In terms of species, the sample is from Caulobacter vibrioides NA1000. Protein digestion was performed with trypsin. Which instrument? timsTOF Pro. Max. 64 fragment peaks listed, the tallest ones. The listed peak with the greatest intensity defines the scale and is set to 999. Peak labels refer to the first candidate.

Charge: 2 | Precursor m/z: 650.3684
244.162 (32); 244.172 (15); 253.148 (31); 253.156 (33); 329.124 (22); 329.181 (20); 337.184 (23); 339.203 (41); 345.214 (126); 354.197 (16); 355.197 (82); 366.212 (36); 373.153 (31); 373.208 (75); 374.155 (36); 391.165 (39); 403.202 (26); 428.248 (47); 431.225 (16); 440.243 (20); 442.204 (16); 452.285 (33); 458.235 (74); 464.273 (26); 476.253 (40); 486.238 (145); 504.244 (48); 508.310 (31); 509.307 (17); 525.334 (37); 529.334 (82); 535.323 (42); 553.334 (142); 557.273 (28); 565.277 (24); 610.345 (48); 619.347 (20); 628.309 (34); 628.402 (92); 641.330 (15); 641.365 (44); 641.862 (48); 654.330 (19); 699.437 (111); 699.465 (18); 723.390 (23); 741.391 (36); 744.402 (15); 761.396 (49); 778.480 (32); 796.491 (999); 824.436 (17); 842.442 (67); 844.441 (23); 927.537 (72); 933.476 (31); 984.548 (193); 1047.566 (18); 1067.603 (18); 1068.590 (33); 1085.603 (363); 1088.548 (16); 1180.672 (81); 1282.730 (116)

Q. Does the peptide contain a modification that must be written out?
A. No modifications to list.

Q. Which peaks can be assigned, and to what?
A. {"244.16": "y2+", "339.20": "int. PAVA", "345.21": "y3+", "355.20": "b4-H2O+", "373.21": "b4+", "403.20": "int. LTGM", "452.29": "int. PAVAL", "464.27": "y9++", "476.25": "a5+", "486.24": "b5-H2O+", "504.24": "b5+", "529.33": "y5+", "553.33": "int. PAVALT", "628.40": "y6+", "641.37": "precursor-H2O++", "641.86": "precursor-NH3++", "654.33": "b7-H2O+", "699.44": "y7+", "778.48": "y8-H2O+", "796.49": "y8+", "824.44": "b9-H2O+", "842.44": "b9+", "927.54": "y9+", "984.55": "y10+", "1067.60": "y11-H2O+", "1068.59": "y11-NH3+", "1085.60": "y11+", "1180.67": "y12-H2O+"}

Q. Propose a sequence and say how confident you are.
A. TLTGMPAVALTPK - firm

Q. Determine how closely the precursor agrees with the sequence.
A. The error is -3.5 ppm relative to the theoretical m/z of 650.3707.

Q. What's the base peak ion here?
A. You are looking at y8+ at m/z 796.491, which corresponds to the last 8 residues (PAVALTPK), charge 1+.

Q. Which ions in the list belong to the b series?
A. b4, b5 and b9.

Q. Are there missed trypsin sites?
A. Count: 0.